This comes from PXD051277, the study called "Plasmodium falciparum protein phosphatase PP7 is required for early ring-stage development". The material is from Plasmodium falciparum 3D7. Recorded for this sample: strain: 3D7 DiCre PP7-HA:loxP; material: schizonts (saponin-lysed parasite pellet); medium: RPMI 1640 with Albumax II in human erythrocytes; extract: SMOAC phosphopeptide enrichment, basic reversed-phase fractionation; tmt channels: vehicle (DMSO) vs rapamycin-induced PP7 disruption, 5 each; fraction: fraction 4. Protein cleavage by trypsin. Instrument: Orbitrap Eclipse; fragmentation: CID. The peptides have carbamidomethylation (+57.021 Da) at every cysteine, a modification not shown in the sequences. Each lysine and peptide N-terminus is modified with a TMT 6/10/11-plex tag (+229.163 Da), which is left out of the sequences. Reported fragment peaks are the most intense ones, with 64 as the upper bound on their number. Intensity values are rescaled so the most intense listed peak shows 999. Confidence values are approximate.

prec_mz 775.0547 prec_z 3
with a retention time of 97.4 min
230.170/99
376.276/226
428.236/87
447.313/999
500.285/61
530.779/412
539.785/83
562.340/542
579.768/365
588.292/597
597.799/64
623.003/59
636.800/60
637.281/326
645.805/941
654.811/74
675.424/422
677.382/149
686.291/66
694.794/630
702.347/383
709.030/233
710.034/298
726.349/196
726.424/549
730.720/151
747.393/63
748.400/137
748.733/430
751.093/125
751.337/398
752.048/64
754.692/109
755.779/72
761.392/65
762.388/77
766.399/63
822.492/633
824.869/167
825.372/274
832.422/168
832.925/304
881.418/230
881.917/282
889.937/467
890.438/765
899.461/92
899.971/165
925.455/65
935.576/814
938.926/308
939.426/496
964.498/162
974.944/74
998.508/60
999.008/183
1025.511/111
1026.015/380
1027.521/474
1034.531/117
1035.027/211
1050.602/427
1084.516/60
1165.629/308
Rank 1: S[Phospho]EKCDDDIFLDAK
ID confidence: 0.99
PTMs: phosphorylation on S1 | Molecular formula: C89[13C]12H163N19[15N]3O35PS | Theoretical neutral mass: 2322.1423 Da | Matched intensity: 69% | Cleavages seen: 8 of 12 | Protein's organism: Plasmodium falciparum | Stretches of unproven order: S1-D5
Peak assignments: 230.170 [tag ion] | 376.276 [y1] | 428.236 [b2-H3PO4] | 447.313 [y2] | 530.779 [b5-H3PO4++] | 562.340 [y3] | 579.768 [b5++] | 588.292 [b6-H3PO4++] | 637.281 [b6++] | 645.805 [b7-H3PO4++] | 675.424 [y4] | 694.794 [b7++] | 702.347 [b8-H3PO4++] | 751.337 [b8++] | 822.492 [y5] | 824.869 [b9++] | 825.372 [b9++ isotope] | 832.422 [b10-H3PO4++] | 832.925 [b10-H3PO4++ isotope] | 881.418 [b10++] | 881.917 [b10++ isotope] | 889.937 [b11-H3PO4++] | 890.438 [b11-H3PO4++ isotope] | 925.455 [b12-H3PO4++] | 935.576 [y6] | 938.926 [b11++] | 939.426 [b11++ isotope] | 1050.602 [y7] | 1165.629 [y8]